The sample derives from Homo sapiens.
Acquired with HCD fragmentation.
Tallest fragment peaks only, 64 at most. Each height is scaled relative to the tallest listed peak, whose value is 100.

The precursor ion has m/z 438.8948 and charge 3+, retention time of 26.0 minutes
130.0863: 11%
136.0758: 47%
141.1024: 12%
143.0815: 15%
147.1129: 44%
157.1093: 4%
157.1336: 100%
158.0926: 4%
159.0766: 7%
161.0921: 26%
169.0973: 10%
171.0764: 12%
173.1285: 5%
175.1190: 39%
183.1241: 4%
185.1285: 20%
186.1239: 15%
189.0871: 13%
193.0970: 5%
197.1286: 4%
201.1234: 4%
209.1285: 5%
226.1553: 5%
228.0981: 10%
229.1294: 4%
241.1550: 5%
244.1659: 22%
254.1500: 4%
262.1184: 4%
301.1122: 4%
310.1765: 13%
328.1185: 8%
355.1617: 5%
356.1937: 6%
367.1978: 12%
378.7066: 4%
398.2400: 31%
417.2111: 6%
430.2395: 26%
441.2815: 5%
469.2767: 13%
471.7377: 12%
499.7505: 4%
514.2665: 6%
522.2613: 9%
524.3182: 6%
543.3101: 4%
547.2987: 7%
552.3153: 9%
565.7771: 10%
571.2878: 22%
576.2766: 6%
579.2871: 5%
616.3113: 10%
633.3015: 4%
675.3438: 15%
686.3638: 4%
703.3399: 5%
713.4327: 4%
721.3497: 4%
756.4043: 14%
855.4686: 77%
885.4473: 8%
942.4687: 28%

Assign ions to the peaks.
367.1978  y3
571.2878  y5
756.4043  y7
378.7066  y7++
885.4473  y8
942.4687  y9
471.7377  y9++
522.2613  y10++
565.7771  y11++
185.1285  b2
186.1239  y2-H2O
254.1500  b3-H2O
157.1336  a2
244.1659  a3
262.1184  int GFG
136.0758  Y immonium

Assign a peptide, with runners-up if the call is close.
ALSTGEKGFGYKG (confidence 98%)

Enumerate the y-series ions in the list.
y3, y5, y7, y8, y9, y10 and y11.